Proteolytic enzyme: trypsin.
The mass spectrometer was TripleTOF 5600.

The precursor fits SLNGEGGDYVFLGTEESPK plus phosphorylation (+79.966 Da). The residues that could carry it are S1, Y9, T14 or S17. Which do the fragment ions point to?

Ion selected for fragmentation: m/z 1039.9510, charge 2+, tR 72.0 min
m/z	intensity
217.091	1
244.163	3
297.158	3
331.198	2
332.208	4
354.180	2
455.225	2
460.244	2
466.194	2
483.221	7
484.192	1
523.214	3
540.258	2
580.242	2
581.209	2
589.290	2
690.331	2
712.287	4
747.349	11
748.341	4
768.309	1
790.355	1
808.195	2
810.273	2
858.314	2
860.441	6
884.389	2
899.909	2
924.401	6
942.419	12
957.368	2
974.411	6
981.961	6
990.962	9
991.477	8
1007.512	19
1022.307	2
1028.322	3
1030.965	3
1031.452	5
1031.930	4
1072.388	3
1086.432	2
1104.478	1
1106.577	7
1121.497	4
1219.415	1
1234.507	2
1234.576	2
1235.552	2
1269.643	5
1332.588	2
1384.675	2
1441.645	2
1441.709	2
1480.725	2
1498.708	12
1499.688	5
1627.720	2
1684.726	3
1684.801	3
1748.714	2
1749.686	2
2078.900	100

S[Phospho]LNGEGGDYVFLGTEESPK, modified at S1. Take y11 at 1269.643, y14 at 1498.708 and y16 at 1684.801: this evidence fits S1 and not Y9. Putting the modification on S1 matches y7 at 747.349, y9 at 1007.512 and y14 at 1498.708; putting it on T14 does not. S1 accounts for y7 at 747.349, y9 at 1007.512 and y14 at 1498.708, which S17 cannot do.

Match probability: 99%
Explained peaks: 244.16 y2; 297.16 b3-H3PO4; 331.20 y3; 354.18 b4-H3PO4; 460.24 y4; 483.22 b5-H3PO4; 581.21 b5; 589.29 y5; 690.33 y6; 712.29 b8-H3PO4; 747.35 y7; 810.27 b8; 860.44 y8; 899.91 y17++; 974.41 b10-H3PO4; 990.96 precursor-H3PO4++; 1007.51 y9; 1030.97 precursor-H2O++; 1031.45 precursor-NH3++; 1072.39 b10; 1106.58 y10; 1121.50 b11-H3PO4; 1234.58 b12-H3PO4; 1269.64 y11; 1384.68 y12; 1441.71 y13; 1480.73 y14-H2O; 1498.71 y14; 1627.72 y15; 1684.80 y16; 1748.71 b16; 2078.90 precursor